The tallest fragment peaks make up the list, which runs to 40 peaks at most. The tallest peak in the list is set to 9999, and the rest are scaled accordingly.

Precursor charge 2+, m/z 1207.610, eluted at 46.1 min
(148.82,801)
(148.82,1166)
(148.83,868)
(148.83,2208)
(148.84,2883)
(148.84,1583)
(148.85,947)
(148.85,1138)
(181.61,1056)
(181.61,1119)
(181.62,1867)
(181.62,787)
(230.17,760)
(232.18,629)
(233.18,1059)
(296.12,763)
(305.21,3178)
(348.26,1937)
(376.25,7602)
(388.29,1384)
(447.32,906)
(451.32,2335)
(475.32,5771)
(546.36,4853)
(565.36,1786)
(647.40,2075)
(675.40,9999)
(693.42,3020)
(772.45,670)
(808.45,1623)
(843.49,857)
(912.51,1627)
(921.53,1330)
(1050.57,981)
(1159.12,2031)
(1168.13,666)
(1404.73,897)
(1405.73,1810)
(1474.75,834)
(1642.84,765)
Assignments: 451.32 = y1 +K(tmtpro), 565.36 = y2 +N, 693.42 = y3 +Q, 808.45 = y4 +D, 921.53 = y5 +L, 1050.57 = y6 +E, 1404.73 = y9 +PEQ, 376.25 = b1 +(tmtpro)-A, 475.32 = b2 +V, 546.36 = b3 +A, 675.40 = b4 +E, 772.45 = b5 +P, 843.49 = b6 +A, 912.51 = b7-H3PO4, 348.26 = a1, 447.32 = a2, 647.40 = a4, 305.21 = tag ion
Candidate sequences:
1. (tmtpro)-AVAEPAS(ph)PEQELDQNK(tmtpro): 0.99
PTMs: a TMTpro tag on the N-terminus, phosphorylation on S7 and a TMTpro tag on K16
Molecular formula: C88[13C]14H167N22[15N]4O38P
Backbone bonds with an ion: 13 of 15
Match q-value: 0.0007
From protein: Proliferation marker protein Ki-67 (MKI67, P46013)
Protein positions: 302-317
Protein's organism: Homo sapiens
Observed mass: 2413.205 Da
Cleavage: one end was not made by the enzyme
Order taken from the database: P8-Q10

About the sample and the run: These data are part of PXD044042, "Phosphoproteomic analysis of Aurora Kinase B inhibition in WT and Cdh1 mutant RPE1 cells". Sample origin: Homo sapiens. Sample conditions: strain: RPE1; material: cells; tmt mix: wild type and Cdh1 mutant, barasertib and untreated. The peptides result from digestion with trypsin. Acquisition: HCD on Orbitrap Eclipse.